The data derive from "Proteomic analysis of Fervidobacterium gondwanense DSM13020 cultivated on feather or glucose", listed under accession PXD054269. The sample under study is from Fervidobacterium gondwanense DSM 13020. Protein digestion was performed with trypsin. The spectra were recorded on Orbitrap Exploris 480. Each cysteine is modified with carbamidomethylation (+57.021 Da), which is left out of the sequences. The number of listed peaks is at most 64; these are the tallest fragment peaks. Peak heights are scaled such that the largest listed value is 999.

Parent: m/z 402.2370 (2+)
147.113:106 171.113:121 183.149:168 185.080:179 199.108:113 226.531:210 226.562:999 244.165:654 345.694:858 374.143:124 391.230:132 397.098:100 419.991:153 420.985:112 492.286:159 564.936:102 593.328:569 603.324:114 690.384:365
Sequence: LPTTFPK
Est. probability: 99%
Backbone bonds with an ion: 6 of 6
Source protein: Beta-glucosidase (SAMN02745226_00449, A0A1M7S474)
Organism: Fervidobacterium gondwanense
Measured neutral mass: 802.459 Da
Assignments: y1+ (147.113), internal PT-CO (171.113), a2+ (183.149), internal PT (199.108), y2+ (244.165), y6++ (345.694), y3+ (391.230), y4+ (492.286), y5+ (593.328), y6+ (690.384)